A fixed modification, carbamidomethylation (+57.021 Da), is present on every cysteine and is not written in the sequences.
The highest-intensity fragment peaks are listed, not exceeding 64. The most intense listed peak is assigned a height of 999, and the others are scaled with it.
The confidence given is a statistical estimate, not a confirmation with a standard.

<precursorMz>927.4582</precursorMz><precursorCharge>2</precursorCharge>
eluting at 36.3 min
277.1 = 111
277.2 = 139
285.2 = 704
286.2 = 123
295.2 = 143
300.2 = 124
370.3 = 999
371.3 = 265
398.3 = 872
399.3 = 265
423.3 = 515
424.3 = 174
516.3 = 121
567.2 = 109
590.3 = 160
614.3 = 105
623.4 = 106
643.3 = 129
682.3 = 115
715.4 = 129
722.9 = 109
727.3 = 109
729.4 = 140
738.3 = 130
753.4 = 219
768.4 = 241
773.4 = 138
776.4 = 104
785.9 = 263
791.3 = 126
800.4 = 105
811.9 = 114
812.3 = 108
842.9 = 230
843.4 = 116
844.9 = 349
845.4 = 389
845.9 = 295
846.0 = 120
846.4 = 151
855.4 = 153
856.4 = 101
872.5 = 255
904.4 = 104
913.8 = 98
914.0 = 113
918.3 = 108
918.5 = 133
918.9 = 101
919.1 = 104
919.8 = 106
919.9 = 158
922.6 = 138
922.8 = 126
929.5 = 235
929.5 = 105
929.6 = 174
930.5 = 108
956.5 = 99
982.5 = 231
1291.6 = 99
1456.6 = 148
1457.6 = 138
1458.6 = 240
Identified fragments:
* 295.2 = y(2) +EF
* 423.3 = y(3) +K
* 623.4 = y(5) +SI
* 982.5 = y(8) +TEE
* 1456.6 = y(12)
* 285.2 = b(3) +LGN
* 398.3 = b(4) +L
* 773.4 = b(7) +PYD
* 872.5 = b(8) +V
* 844.9 = b(15) 2+
* 277.2 = y(2)-H2O
* 855.4 = b(8)-NH3
* 956.5 = b(9)-NH3
* 370.3 = a(4)
* 918.5 = parent-H2O 2+
* 399.3 = b(4) iso1
* 424.3 = y(3) iso1
* 856.4 = b(8)-NH3 iso1
* 1457.6 = y(12) iso1
Proposed peptides:
#1 LGNLPYDVTEESIKEF (very strong, 99%)
Molecular formula: C84H128N18O29; Calculated monoisotopic mass: 1852.9095 Da; Precursor error: -4.1 ppm; Bonds covered: 8 of 15; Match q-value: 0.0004; Source protein: Eukaryotic translation initiation factor 4B (EIF4B, P23588); Position in protein: 100-115; Protein's organism: Homo sapiens; Observed mass: 1852.902 Da; Stretches of unproven order: L1-N3, P5-D7, T9-E11, S12-I13

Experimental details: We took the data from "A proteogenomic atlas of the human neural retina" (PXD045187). Sample origin: Homo sapiens. Experimental condition: material: neural retina; clinical group: healthy (no visual impairment). Enzyme used for proteolysis: chymotrypsin. MS instrument: timsTOF Pro 2. Fragment masses are of low resolution, good to about 0.5 m/z.